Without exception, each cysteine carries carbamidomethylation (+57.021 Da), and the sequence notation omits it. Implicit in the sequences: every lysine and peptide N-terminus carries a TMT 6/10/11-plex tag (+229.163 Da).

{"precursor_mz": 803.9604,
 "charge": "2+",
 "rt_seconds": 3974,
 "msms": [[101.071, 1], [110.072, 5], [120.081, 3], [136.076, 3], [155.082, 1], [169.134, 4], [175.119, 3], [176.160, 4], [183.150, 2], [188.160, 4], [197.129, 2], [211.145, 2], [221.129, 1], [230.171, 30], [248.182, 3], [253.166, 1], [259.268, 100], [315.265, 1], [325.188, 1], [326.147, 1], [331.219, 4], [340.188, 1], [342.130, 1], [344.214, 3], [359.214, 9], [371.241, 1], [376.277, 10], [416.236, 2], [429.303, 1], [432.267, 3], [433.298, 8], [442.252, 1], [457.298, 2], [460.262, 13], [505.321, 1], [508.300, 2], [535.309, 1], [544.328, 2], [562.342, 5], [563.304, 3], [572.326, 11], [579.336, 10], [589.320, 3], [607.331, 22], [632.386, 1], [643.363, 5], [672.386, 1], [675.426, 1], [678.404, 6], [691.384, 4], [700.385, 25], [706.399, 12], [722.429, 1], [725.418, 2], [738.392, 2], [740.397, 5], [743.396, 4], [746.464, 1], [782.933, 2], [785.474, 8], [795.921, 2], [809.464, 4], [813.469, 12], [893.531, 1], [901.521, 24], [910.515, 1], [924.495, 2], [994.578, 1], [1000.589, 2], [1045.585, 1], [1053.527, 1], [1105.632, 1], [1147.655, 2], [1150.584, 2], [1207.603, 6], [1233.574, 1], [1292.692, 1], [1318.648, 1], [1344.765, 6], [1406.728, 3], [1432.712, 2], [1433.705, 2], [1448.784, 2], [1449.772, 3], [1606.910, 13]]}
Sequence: ETFVPLEEGK
Confidence: firm, 99%
Elemental formula: C68[13C]8H121N13[15N]2O22
Precursor mass error: +2.7 ppm
Protein: Cysteine--tRNA ligase (cysS, Q06752)
Taxon: Bacillus subtilis
Order taken from the database: P5-L6
Labelled peaks: 230.171 intact tag, 901.521 y(6)+, 607.331 b(3)+, 460.262 b(2)+, 1606.910 parent+, 706.399 b(4)+, 579.336 a(3)+, 376.277 y(1)+, 359.214 b(1)+, 433.298 y(2)+, 678.404 a(4)+, 562.342 y(3)+, 331.219 a(1)+, 691.384 y(4)+, 432.267 a(2)+, 589.320 b(3)-H2O+, 120.081 imm. F, 1000.589 y(7)+, 1147.655 y(8)+, 544.328 y(3)-H2O+, 442.252 b(2)-H2O+, 340.188 internal PLE, 1045.585 b(7)+

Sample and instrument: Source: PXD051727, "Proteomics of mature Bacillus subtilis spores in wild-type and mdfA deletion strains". The sample was prepared from Bacillus subtilis PY79. Protein digestion was performed with trypsin. Acquired on Orbitrap Fusion.